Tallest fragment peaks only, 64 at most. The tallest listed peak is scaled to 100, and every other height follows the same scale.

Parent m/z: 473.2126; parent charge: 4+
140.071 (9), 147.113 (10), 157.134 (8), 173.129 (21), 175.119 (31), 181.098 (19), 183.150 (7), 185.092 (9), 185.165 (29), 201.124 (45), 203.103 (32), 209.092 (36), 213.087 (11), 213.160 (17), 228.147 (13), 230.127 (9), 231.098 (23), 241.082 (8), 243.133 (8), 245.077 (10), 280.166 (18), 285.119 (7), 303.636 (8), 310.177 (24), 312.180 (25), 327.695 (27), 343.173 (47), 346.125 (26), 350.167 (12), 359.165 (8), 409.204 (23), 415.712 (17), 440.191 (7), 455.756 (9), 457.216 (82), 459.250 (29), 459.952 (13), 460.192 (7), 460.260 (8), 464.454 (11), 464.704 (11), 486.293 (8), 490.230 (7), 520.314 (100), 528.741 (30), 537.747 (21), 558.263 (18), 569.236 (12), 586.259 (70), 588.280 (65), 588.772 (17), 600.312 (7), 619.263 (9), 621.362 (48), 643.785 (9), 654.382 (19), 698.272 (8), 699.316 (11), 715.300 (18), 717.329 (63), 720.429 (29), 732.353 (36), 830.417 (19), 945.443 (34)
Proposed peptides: {"RADNEETEDIEEFHR": "secure"}
Mods: none; Monoisotopic mass: 1888.8187 Da; Precursor error: +1.3 ppm; Backbone bonds with an ion: 12 of 14; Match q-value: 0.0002; Observed mass: 1888.821 Da; Order taken from the database: R1-A2
Matched peaks:
140.071 9 unassigned
147.113 10 unassigned
157.134 8 unassigned
173.129 21 unassigned
175.119 31 y1
181.098 19 unassigned
183.150 7 unassigned
185.092 9 unassigned
185.165 29 unassigned
201.124 45 unassigned
203.103 32 int ET-CO
209.092 36 unassigned
213.087 11 int ET-H2O
213.160 17 unassigned
228.147 13 b2
230.127 9 y3++
231.098 23 int ET
241.082 8 unassigned
243.133 8 int IE
245.077 10 int ED
280.166 18 unassigned
285.119 7 b5-NH3++
303.636 8 unassigned
310.177 24 unassigned
312.180 25 y2
327.695 27 unassigned
343.173 47 b3
346.125 26 int TED
350.167 12 y5-H2O++
359.165 8 unassigned
409.204 23 unassigned
415.712 17 y6++
440.191 7 b4-NH3
455.756 9 unassigned
457.216 82 b4
459.250 29 y3
459.952 13 unassigned
460.192 7 unassigned
460.260 8 unassigned
464.454 11 unassigned
464.704 11 unassigned
486.293 8 unassigned
490.230 7 unassigned
520.314 100 unassigned
528.741 30 y8-H2O++
537.747 21 y8++
558.263 18 a5
569.236 12 b5-NH3
586.259 70 b5
588.280 65 unassigned
588.772 17 unassigned
600.312 7 unassigned
619.263 9 unassigned
621.362 48 unassigned
643.785 9 y10-H2O++
654.382 19 unassigned
698.272 8 b6-NH3
699.316 11 y5-H2O
715.300 18 b6
717.329 63 y5
720.429 29 unassigned
732.353 36 unassigned
830.417 19 y6
945.443 34 y7

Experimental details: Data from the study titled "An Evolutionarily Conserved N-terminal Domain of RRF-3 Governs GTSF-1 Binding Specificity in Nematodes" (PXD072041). Species in the dataset: Caenorhabditis briggsae and Pristionchus pacificus. The sample: material: whole animals (gravid adults); genotype: wild type; treatment: IgG control (rabbit IgG); time: adult; extract: immunoprecipitation. Proteins were subjected to digestion with trypsin. The fragmentation method was HCD, and the measurements were made on Q Exactive Plus.